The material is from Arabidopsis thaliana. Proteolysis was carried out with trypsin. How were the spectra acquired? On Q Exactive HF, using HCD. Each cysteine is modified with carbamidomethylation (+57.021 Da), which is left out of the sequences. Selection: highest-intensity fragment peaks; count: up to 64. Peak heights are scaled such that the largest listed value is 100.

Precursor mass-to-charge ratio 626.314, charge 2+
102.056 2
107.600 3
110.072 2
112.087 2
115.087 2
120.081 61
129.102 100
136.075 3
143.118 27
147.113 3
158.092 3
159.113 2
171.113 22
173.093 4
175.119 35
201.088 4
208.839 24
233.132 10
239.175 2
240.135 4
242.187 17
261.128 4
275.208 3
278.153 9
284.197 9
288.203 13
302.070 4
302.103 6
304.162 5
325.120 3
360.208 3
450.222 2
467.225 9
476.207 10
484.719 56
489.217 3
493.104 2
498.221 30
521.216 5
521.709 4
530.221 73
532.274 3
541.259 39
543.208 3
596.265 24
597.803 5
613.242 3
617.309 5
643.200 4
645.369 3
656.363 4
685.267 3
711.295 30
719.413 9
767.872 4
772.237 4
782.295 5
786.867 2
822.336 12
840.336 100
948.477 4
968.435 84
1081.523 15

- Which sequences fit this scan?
  GLIKEDEYER - 0.99

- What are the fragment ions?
  840.336  y6
968.435  y7
484.719  y7^2+
541.259  y8^2+
175.119  y1
711.295  y5
143.118  a2
596.265  y4
171.113  b2
242.187  internal-IK
1081.523  y8
822.336  y6-H2O
476.207  y7-NH3^2+
467.225  y3
284.197  b3
597.803  y9^2+
617.309  precursor-H2O^2+
304.162  y2
656.363  b6
948.477  b8
136.075  Imm-Y
158.092  y1-NH3
102.056  Imm-E
112.087  Imm-R-NH3

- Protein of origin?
  DEAD-box ATP-dependent RNA helicase 18 (RH18, Q9FLB0), residues 576 to 585.

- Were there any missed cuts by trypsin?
  1 skipped, after K4.

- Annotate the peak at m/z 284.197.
  m/z 284.197 corresponds to b3, i.e. the first 3 residues (GLI), charge 1+.

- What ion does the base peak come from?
  The peak at m/z 840.336 is the ion y6, which here means the last 6 residues (EDEYER), charge 1+.